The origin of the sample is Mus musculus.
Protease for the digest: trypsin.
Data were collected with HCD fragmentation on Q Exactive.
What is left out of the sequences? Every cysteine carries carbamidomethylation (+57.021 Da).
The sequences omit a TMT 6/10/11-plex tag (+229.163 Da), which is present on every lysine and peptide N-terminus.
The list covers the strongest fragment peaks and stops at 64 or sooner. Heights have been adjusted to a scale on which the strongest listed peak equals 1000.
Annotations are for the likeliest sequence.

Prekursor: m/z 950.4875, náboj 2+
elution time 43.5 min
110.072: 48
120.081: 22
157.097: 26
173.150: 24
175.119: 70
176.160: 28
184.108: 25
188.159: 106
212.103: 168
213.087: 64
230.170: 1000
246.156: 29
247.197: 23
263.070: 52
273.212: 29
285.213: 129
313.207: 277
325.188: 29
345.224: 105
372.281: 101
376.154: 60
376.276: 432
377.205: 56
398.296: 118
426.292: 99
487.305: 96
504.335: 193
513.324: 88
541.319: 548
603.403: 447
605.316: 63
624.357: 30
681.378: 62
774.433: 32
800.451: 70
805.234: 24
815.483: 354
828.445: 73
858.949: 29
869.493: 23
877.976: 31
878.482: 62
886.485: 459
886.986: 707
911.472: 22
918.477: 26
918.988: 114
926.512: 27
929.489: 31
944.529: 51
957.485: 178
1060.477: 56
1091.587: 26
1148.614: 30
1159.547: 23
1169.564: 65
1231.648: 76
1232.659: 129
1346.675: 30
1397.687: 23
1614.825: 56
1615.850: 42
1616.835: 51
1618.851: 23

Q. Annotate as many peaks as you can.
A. 376.276 y1 +K | 504.335 y2 +Q | 603.403 y3 +V | 815.483 y5 +PD | 944.529 y6 +E | 1091.587 y7 +F | 1148.614 y8 +G | 377.205 b1 +M[+15.9949] | 605.316 b3 +ID | 487.305 y2-NH3 | 926.512 y6-H2O | 1231.648 y9-CH4SO | 1346.675 y10-CH4SO | 426.292 b2-CH4SO | 541.319 b3-CH4SO | 376.154 internal-IDM[+15.9949] | 120.081 immonium F | 230.170 intact tag

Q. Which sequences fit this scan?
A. M[+15.9949]IDM[+15.9949]GFEPDVQK, 0.99

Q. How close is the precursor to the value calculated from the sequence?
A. By calculation the m/z is 950.4835, which means an error of +4.3 ppm.

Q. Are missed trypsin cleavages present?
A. No site was missed.

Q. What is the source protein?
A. Probable ATP-dependent RNA helicase DDX23 (Ddx23, D3Z0M9), residues 553 to 564.

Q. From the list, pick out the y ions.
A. y1, y2, y3, y5, y6, y7 and y8.